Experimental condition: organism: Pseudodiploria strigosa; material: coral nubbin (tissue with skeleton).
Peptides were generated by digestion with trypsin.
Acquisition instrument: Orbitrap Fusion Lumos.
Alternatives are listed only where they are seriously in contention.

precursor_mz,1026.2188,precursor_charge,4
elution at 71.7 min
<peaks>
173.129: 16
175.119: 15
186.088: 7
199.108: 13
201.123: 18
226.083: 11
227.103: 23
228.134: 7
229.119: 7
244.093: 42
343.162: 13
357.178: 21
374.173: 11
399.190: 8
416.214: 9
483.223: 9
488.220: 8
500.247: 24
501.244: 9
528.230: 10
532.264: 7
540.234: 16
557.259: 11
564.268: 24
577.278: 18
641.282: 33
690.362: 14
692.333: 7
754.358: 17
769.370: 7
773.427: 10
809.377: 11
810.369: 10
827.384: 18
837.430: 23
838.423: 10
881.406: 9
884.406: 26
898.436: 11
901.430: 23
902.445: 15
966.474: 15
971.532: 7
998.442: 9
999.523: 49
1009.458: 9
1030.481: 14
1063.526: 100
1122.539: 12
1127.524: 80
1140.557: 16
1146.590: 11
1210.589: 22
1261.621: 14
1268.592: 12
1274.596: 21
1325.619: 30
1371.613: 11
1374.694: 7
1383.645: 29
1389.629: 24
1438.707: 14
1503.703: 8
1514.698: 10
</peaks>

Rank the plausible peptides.
1. SLGQNPTEAELQDMINEVDADGNGTIDFPEFLTM[+15.9949]M[+15.9949]AR, 99%

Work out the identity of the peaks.
  1063.526 y9-CH4SO
  1127.524 y9
  244.093 int. QD
  641.282 y5
  1325.619 y11-CH4SO
  1383.645 b13
  884.406 y7-NH3
  1389.629 y11
  564.268 y9++
  500.247 b5
  901.430 y7
  837.430 y7-CH4SO
  227.103 int. PE
  357.178 int. LQD
  1274.596 y10
  201.123 b2
  827.384 b8
  577.278 y5-CH4SO
  754.358 y6
  1140.557 b11
  173.129 a2
  540.234 y4
  966.474 y8-CH4SO
  175.119 y1
  1030.481 y8
  1438.707 y12-CH4SO
  690.362 y6-CH4SO
  199.108 int. PT
  343.162 int. NEV
  1268.592 b12
  1122.539 b11-H2O
  1371.613 y11-H2O
  374.173 int. FPE
  809.377 b8-H2O
  898.436 b9
  528.230 int. PTEAE
  810.369 b8-NH3
  1514.698 b14
  1009.458 y18++
  483.223 b5-NH3
  881.406 b9-NH3
  399.190 int. PTEA
  488.220 int. LQDM
  229.119 int. EV
  228.134 int. IN
  186.088 int. GQ
  532.264 y9-CH4SO++

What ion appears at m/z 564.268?
Peak at m/z 564.268, assigned y9++: the last 9 residues (PEFLTMMAR), charge 2+.

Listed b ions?
b2, b5, b8, b9, b11, b12, b13 and b14.

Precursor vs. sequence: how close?
The deviation from the calculated m/z of 1026.2145 is +4.2 ppm.